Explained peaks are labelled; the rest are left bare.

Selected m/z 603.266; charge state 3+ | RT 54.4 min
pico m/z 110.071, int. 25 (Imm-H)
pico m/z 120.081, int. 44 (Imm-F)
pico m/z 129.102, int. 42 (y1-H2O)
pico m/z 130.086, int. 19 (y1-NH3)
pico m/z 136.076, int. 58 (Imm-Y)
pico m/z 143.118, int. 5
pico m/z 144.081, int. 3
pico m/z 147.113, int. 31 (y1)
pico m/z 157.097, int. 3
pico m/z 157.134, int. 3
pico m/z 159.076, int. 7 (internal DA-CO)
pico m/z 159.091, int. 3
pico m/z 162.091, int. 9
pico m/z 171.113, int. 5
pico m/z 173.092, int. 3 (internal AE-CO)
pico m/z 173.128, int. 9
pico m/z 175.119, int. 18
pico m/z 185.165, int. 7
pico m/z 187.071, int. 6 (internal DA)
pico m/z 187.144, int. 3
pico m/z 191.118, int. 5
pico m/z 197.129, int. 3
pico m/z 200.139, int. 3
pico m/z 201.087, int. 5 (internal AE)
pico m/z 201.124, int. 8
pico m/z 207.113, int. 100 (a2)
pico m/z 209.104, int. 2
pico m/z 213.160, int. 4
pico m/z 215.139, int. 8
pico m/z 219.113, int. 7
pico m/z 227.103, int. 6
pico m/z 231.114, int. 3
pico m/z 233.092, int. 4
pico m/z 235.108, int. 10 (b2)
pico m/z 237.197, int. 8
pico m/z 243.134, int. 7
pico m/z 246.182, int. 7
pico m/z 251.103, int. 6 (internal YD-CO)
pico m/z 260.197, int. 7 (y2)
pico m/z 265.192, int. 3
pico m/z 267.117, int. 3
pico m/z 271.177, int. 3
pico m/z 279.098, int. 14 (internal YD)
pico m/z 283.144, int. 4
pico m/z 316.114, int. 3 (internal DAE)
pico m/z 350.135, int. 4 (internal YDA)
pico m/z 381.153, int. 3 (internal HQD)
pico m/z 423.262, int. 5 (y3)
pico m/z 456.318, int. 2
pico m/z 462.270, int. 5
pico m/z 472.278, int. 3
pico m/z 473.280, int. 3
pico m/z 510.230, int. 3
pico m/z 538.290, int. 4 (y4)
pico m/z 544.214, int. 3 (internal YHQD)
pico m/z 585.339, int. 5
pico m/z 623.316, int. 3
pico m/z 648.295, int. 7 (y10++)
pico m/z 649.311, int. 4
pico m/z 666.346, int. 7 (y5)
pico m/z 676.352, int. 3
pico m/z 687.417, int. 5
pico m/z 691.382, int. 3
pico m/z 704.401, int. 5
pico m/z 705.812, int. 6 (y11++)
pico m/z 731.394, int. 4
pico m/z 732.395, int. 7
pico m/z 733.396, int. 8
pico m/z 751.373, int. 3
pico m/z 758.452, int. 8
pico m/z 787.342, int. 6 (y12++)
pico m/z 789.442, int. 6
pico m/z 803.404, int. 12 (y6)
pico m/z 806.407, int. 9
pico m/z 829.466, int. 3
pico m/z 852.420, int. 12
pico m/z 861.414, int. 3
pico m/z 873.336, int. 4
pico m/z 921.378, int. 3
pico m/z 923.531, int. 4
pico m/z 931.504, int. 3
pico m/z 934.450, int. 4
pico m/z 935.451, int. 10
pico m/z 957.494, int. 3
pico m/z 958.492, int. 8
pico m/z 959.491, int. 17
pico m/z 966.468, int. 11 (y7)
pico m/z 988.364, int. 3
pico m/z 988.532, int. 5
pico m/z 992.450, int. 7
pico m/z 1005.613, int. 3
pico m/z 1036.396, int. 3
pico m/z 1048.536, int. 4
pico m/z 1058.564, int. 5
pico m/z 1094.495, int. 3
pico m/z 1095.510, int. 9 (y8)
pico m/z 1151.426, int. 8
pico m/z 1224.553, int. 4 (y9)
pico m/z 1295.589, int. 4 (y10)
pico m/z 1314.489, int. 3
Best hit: SFYDAEEYHQDYLK
ID confidence: very high
Modifications: none
Formula: C83H110N18O28
Calculated mass: 1806.7737 Da
Backbone bonds with an ion: 12 of 13
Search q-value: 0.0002
Measured neutral mass: 1806.776 Da

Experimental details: The proteins were cleaved with trypsin. These are HCD spectra acquired on Orbitrap Exploris 480.